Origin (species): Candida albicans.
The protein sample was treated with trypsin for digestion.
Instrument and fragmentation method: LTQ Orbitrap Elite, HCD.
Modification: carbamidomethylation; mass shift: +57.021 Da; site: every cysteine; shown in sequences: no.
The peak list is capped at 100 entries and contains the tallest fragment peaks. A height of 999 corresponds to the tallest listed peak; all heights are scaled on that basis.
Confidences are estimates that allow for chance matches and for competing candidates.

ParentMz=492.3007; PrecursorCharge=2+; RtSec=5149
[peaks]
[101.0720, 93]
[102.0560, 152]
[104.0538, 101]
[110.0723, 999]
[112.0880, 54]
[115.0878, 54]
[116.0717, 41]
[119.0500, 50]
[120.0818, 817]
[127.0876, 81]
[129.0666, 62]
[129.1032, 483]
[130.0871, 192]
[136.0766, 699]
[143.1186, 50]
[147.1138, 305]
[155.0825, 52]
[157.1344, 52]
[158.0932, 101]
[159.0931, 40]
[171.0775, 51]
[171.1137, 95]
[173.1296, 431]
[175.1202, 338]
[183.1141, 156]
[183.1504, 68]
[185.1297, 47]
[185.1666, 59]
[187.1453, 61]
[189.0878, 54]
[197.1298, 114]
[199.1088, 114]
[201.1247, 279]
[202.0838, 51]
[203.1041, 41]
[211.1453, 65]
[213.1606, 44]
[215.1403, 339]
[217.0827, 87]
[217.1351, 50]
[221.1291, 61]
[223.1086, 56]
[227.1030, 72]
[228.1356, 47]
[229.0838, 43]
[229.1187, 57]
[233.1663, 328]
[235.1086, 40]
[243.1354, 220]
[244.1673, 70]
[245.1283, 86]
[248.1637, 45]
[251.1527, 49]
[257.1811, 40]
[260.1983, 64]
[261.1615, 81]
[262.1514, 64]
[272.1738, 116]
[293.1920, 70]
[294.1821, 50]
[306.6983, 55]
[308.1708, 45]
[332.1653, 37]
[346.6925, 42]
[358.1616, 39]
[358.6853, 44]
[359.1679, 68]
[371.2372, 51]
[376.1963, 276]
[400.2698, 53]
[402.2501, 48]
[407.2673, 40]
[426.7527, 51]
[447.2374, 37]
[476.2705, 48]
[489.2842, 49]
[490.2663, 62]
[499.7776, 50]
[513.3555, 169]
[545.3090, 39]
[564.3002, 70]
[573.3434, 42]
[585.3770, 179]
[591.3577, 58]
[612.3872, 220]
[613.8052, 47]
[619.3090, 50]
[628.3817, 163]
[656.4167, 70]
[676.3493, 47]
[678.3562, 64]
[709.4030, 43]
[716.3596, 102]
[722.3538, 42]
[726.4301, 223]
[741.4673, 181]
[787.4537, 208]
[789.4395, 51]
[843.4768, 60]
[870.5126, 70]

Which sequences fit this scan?
LELDLKPR
Match probability: 0.99

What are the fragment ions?
imm(E) (102.0560) | imm(R-NH3) (112.0880) | y(1)-NH3 (158.0932) | y(1) (175.1202) | a(2) (215.1403) | b(2) (243.1354) | y(4)++ (257.1811) | y(2) (272.1738) | y(6)++ (371.2372) | y(3) (400.2698) | y(7)-H2O++ (426.7527) | y(4) (513.3555) | y(5) (628.3817) | y(6) (741.4673) | y(7) (870.5126)

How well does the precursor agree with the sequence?
Computed m/z 492.2978, giving +5.8 ppm error.

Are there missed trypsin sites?
There are none.

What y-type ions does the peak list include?
y1, y2, y3, y4, y5, y6 and y7.

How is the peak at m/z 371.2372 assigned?
m/z 371.2372: y(6)++, the last 6 residues (LDLKPR), charge 2+.